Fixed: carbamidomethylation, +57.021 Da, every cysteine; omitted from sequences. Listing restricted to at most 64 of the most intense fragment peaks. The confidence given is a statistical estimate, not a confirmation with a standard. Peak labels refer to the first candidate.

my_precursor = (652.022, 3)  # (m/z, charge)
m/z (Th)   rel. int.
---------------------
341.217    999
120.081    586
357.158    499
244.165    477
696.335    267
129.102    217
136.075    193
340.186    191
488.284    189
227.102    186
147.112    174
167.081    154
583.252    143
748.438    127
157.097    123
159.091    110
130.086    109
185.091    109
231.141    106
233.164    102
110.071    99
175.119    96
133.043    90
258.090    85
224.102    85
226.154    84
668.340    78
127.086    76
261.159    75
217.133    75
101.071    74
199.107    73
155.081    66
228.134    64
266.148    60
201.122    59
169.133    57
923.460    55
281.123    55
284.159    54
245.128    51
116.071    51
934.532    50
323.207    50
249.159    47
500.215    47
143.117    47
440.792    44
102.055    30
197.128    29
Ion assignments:
  102.055 immonium E
  120.081 immonium F
  127.086 GP-CO internal
  129.102 y1-H2O
  130.086 y1-NH3
  133.043 a1
  147.112 y1
  155.081 GP internal
  157.097 PS-CO internal
  167.081 PS-H2O internal
  169.133 PV-CO internal
  185.091 PS internal
  197.128 PV internal
  199.107 PE-CO internal
  217.133 FP-CO internal
  226.154 y2-H2O
  227.102 PE internal
  228.134 LGG internal
  233.164 FI-CO internal
  244.165 y2
  245.128 FP internal
  258.090 b2
  261.159 FI internal
  266.148 PSV-H2O internal
  284.159 PSV internal
  323.207 y3-H2O
  340.186 PEL internal
  341.217 y3
  357.158 b3
  488.284 y4
  583.252 b5
  668.340 a6
  696.335 b6
  748.438 y6
  923.460 b9
  934.532 y8
Rank 1: CPVPELLGGPSVFIFPPK - almost certain, 99%
Mods: only the fixed ones
Theoretical neutral mass: 1953.0434 Da
Intensity explained: 84%
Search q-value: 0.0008

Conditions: The sample comes from Rattus norvegicus. The sample: method: nanoLC-MS/MS, data-dependent acquisition, label-free. The digest was prepared with trypsin.